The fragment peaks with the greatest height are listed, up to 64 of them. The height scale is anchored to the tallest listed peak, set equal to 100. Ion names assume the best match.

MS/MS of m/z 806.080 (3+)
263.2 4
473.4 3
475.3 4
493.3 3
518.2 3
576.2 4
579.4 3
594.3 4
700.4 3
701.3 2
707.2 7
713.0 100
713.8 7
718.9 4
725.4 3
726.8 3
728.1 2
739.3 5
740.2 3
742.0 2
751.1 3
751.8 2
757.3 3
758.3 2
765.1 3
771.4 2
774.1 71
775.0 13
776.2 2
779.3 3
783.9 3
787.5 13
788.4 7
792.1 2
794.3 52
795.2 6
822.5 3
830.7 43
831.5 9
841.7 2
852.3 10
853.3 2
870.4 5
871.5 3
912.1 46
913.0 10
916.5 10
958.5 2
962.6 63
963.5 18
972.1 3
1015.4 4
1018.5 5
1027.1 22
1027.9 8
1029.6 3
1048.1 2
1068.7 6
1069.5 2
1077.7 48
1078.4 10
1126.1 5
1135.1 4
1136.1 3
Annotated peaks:
263.2: b2
473.4: y4
493.3: b4
576.2: b5-H2O
579.4: y10(2+)
594.3: b5
700.4: y6
725.4: y12(2+)
739.3: b6-H2O
740.2: b6-H2O isotope
757.3: b6
774.1: y13(2+)
787.5: y7
788.4: y7 isotope
830.7: y14(2+)
852.3: b7-H2O
853.3: b7-H2O isotope
870.4: b7
871.5: b7 isotope
912.1: y15(2+)
916.5: y8
962.6: y16(2+)
1027.1: y17(2+)
1077.7: y18(2+)
1135.1: y19(2+)
Best candidate: FDTETYLPYEKLESNINIVK
Probability correct: 0.99
Mods: none
Elemental formula: C111H170N24O36
Share of listed intensity explained: 54%

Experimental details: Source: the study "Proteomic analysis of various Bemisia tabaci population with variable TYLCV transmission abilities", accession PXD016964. Source organism: Bemisia tabaci. Whole-body proteomes of nine laboratory-reared whitefly populations from two cryptic species (MEAM1 and MED) differing in their ability to transmit Tomato yellow leaf curl virus were compared. The aim was to find insect and bacterial symbiont proteins associated with efficient virus transmission, with three biological and three technical replicates per population. Proteins were subjected to digestion with trypsin. Which instrument? LTQ Orbitrap Velos. Fragments were measured at unit resolution, so match them within 0.5 m/z.